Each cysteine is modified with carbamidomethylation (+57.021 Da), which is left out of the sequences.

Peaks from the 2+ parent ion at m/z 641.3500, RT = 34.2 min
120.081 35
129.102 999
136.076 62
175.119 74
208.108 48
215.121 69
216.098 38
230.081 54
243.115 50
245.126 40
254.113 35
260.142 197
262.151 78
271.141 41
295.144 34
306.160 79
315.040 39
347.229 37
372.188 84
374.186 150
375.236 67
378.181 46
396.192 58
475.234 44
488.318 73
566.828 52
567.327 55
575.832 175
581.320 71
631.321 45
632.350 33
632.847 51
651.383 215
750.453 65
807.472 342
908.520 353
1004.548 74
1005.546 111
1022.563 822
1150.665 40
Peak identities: 175.119 is y(1) +R, 262.151 is y(2) +S, 375.236 is y(3) +I, 488.318 is y(4) +L, 651.383 is y(5) +Y, 750.453 is y(6) +V, 807.472 is y(7) +G, 908.520 is y(8) +T, 1022.563 is y(9) +N, 1150.665 is y(10) +K, 575.832 is y(10)(2+), 260.142 is b(2) +MK, 374.186 is b(3) +N, 475.234 is b(4) +T, 631.321 is b(6) +GV, 245.126 is y(2)-17, 1004.548 is y(9)-18, 1005.546 is y(9)-17, 566.828 is y(10)-18(2+), 243.115 is b(2)-17, 632.350 is precursor-18(2+), 216.098 is int(NT), 372.188 is int(NTGV), 136.076 is imm Y, 567.327 is y(10)-18(2+)+i, 632.847 is precursor-18(2+)+i
Proposed sequence: MKNTGVYLISR 99%
PTMs: none | Intensity explained: 67% | Bond coverage: 10 of 10 | Protein: 2-hydroxyacylsphingosine 1-beta-galactosyltransferase (UGT8, Q16880) | Location: 194-204 | Taxon: Homo sapiens | Precursor neutral mass: 1280.685 Da | Order not shown by the fragments: none

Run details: The sample originates from Homo sapiens. Proteolysis was carried out with trypsin. Fragmentation: HCD.